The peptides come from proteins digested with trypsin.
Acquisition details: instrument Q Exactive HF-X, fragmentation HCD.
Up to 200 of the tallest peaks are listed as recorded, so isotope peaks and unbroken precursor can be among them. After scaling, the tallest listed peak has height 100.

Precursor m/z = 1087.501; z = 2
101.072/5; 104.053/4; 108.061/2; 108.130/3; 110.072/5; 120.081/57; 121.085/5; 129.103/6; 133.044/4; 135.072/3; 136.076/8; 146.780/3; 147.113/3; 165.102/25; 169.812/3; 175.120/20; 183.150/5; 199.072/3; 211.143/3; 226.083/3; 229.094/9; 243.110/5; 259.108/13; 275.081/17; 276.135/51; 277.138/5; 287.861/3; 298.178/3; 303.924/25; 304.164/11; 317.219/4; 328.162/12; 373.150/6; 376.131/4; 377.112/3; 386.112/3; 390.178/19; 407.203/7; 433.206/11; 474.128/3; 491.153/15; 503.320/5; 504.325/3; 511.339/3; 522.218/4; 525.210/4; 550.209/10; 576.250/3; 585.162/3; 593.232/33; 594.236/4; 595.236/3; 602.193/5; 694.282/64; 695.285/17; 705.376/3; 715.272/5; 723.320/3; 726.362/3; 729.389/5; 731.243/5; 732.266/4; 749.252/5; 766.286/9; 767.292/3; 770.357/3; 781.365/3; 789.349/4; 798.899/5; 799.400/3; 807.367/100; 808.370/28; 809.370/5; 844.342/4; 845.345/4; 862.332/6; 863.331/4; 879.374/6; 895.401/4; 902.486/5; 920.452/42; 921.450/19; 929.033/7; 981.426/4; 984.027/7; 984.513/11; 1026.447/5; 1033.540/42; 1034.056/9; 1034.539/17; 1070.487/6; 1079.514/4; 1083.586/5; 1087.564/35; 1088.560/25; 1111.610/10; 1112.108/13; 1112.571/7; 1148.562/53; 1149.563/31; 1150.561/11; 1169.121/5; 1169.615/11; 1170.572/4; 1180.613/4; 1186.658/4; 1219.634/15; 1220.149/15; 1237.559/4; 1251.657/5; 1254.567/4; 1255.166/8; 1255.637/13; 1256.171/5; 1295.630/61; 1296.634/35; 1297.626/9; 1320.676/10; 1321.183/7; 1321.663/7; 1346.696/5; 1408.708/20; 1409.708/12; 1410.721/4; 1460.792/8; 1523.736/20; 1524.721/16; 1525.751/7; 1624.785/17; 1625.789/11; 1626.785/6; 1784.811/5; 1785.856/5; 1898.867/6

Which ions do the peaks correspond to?
y6 at 807.37, y5 at 694.28, y10 at 1295.63, imm F at 120.08, y9 at 1148.56, b2 at 276.14, y7 at 920.45, y8 at 1033.54, y10+i at 1296.63, y4 at 593.23, y9+i at 1149.56, y6+i at 808.37, y12 at 1523.74, y1 at 175.12, y11 at 1408.71, y7+i at 921.45, b3 at 390.18, int(NC(cam)) at 275.08, y8+i at 1034.54, y5+i at 695.29, y13 at 1624.79, int(NC(cam)TD) at 491.15, b2-NH3 at 259.11, y11+i at 1409.71, y13+i at 1625.79, y2 at 304.16, y3 at 433.21, y9+2i at 1150.56, b4 at 550.21, b6 at 766.29, b3-NH3 at 373.15, y15 at 1898.87, y13+2i at 1626.79, b7-NH3 at 862.33, b7 at 879.37, int(QN) at 243.11, imm F+i at 121.09, b8 at 1026.45, b6-NH3 at 749.25, imm Q at 101.07, y14 at 1784.81, b2+i at 277.14, y6+2i at 809.37, y4+i at 594.24, imm C(cam) at 133.04, y6-H2O at 789.35, y11+2i at 1410.72, b7-NH3+i at 863.33, b10 at 1254.57, a4 at 522.22, int(NC(cam)T) at 376.13, y4+2i at 595.24, int(C(cam)TD) at 377.11, b6+i at 767.29

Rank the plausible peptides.
FQNC(cam)TDLFDLILTC(cam)EER
Assignment confidence: 99%